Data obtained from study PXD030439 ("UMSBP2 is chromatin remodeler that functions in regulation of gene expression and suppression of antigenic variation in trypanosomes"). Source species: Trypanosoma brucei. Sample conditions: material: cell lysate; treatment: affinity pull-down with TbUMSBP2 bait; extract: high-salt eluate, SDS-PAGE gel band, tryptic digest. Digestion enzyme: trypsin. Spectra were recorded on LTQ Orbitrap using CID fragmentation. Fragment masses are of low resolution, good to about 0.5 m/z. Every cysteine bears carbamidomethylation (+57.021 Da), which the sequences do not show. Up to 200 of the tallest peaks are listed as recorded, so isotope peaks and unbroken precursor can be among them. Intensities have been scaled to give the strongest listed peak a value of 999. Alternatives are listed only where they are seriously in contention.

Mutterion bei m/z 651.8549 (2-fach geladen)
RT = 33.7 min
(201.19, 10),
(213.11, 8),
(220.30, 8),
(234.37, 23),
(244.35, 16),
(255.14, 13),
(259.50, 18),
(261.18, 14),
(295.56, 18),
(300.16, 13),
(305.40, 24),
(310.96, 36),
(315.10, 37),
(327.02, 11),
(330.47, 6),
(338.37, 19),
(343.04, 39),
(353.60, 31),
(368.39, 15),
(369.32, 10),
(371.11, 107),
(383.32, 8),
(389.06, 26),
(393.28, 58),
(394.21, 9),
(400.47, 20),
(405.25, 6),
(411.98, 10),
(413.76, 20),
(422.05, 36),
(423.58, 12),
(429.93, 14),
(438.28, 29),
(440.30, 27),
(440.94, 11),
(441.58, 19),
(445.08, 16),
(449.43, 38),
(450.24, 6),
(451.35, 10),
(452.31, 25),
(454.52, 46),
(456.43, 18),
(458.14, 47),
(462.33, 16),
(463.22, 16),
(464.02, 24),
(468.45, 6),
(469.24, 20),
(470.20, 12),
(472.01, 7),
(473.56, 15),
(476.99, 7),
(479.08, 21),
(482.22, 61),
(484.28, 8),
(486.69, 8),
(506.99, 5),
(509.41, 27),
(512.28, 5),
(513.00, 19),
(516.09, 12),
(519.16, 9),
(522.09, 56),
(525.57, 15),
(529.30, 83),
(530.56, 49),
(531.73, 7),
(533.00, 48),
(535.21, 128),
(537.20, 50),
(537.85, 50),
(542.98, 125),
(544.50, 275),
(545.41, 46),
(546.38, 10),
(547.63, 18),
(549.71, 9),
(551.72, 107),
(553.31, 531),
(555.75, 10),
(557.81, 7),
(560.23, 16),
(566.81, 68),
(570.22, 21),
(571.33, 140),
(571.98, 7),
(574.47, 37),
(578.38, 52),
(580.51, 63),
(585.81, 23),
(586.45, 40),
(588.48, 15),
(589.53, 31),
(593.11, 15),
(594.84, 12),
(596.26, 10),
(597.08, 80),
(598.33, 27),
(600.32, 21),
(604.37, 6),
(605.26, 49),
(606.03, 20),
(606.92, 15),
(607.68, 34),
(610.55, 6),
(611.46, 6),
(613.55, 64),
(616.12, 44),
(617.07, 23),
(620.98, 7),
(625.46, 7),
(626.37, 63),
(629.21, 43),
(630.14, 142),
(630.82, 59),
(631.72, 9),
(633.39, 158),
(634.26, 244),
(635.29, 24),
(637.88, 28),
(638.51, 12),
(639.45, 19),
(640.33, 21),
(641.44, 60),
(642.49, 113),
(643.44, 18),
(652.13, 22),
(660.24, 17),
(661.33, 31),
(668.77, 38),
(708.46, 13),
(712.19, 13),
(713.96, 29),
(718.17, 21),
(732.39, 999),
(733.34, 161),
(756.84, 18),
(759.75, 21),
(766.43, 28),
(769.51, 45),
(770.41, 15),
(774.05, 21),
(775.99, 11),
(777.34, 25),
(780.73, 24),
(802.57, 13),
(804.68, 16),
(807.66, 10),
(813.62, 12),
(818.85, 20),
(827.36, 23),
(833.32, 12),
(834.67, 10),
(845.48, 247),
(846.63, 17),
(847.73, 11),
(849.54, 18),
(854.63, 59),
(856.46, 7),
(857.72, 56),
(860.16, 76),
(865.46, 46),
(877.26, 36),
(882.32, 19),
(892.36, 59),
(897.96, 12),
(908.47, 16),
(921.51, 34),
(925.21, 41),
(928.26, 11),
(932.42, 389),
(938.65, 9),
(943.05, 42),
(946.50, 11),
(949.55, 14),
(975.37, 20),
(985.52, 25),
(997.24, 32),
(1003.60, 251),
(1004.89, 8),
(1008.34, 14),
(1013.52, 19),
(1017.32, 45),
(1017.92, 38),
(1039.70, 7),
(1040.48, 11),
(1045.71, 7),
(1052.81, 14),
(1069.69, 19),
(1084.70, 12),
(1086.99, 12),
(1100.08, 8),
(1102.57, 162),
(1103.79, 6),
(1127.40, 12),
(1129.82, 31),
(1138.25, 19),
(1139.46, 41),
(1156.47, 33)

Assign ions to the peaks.
371.11  b4+
393.28  y3+
394.21  y3+ iso1
440.30  b5-H2O+
542.98  y10-H2O++
551.72  y10++
553.31  b6-H2O+
571.33  b6+
635.29  y5+
732.39  y6+
733.34  y6+ iso1
845.48  y7+
846.63  y7+ iso1
932.42  y8+
985.52  y9-H2O+
1003.60  y9+
1102.57  y10+

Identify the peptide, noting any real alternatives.
SIVASIPLEDMK
Match probability: 99%

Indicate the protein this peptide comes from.
Serine/threonine-protein phosphatase 2A activator (Tb08.29O9.490, Q580F3), residues 78 to 89.